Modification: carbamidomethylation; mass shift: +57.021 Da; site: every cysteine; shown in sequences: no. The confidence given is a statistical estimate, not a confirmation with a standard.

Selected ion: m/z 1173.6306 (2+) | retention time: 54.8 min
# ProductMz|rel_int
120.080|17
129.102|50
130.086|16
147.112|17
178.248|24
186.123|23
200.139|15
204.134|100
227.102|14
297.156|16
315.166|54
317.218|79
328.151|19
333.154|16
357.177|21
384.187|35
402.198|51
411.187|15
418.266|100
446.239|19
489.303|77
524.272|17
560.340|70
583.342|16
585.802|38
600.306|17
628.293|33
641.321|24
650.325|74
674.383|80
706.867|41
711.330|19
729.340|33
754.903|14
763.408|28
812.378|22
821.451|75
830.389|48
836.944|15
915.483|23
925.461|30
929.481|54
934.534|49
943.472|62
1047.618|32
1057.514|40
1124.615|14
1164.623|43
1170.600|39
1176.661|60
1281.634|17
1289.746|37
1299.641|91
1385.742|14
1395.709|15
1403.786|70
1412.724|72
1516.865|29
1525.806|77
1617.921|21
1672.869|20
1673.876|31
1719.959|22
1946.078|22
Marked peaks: 204.134 y2, 418.266 y4, 1299.641 b12, 674.383 y7, 317.218 y3, 1525.806 b14, 489.303 y5, 821.451 y8, 650.325 b12(2+), 1412.724 b13, 1403.786 y13, 560.340 y6, 943.472 b9, 1176.661 y11, 315.166 b3, 929.481 b17(2+), 402.198 b4, 129.102 y1-H2O, 934.534 y9, 830.389 b8, 1164.623 p-H2O(2+), 706.867 b13(2+), 1057.514 b10, 1170.600 b11, 585.802 b11(2+), 1289.746 y12, 384.187 b4-H2O, 729.340 b7, 628.293 b6, 1047.618 y10, 1673.876 b15+i, 925.461 b9-H2O, 1516.865 y14, 763.408 b14(2+), 641.321 b12-H2O(2+), 186.123 y2-H2O, 915.483 a9, 812.378 b8-H2O, 1617.921 y15, 357.177 internal NLE, 1672.869 b15, 328.151 internal PET, 446.239 internal LFNA, 711.330 b7-H2O, 147.112 y1, 120.080 Imm-F, 1281.634 b12-H2O, 297.156 b3-H2O, 130.086 y1-NH3, 333.154 internal FNA, 836.944 b15(2+), 200.139 b2, 1395.709 b13-NH3, 227.102 internal PE
First choice: KADSPETTINLELLFNAATLGK [99%]
Mods: none
Elemental formula: C104H172N26O35
Calculated monoisotopic mass: 2345.2478 Da
Error: -0.5 ppm
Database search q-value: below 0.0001
Residues the ladder does not order: K1-A2, P5-E6

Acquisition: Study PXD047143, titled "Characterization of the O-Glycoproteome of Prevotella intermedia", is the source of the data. The sample derives from Prevotella intermedia ATCC 25611 = DSM 20706. The sample: strain: ATCC 25611. Proteolysis: trypsin. These spectra were measured on Orbitrap Fusion Lumos.